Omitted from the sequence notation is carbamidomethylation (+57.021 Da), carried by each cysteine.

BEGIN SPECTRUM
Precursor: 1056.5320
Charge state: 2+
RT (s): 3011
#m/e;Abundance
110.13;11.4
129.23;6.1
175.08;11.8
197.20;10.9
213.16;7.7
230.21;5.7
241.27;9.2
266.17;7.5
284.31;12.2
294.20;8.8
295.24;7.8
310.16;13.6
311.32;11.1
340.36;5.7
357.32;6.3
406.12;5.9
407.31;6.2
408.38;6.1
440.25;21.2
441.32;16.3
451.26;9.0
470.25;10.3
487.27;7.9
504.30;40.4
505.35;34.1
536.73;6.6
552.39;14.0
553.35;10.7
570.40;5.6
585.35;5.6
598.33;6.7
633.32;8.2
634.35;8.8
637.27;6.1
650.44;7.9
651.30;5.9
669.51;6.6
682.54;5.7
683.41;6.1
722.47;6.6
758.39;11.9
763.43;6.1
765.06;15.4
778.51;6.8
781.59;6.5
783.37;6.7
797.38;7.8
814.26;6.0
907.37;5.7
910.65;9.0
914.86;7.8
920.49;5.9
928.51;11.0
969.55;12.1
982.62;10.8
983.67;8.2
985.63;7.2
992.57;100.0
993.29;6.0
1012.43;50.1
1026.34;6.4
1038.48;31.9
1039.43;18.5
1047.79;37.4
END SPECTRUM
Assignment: (+26)-DVVEDNRQPLHNALSNHK [0.60]
What each peak is: 284.31 = y(2), 598.33 = y(5), 669.51 = y(6), 783.37 = y(7), 920.49 = y(8), 765.06 = y(13)^2+, 241.27 = b(2), 340.36 = b(3), 982.62 = b(8), 129.23 = y(1)-H2O, 451.26 = b(4)-H2O, 213.16 = a(2), 1047.79 = p-H2O^2+, 110.13 = H immonium, 983.67 = b(8) isotope

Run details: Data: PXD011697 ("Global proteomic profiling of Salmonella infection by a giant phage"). The specimen is from Salmonella phage SPN3US. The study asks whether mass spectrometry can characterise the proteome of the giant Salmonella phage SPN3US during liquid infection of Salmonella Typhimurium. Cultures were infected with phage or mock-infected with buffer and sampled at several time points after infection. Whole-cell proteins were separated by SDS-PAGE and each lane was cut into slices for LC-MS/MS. Conditions of this sample: material: cells; medium: M9CA medium with glucose. Proteolysis was carried out with trypsin. Spectra were acquired on Orbitrap Fusion Lumos. Expect fragment mass errors of up to 0.5 m/z.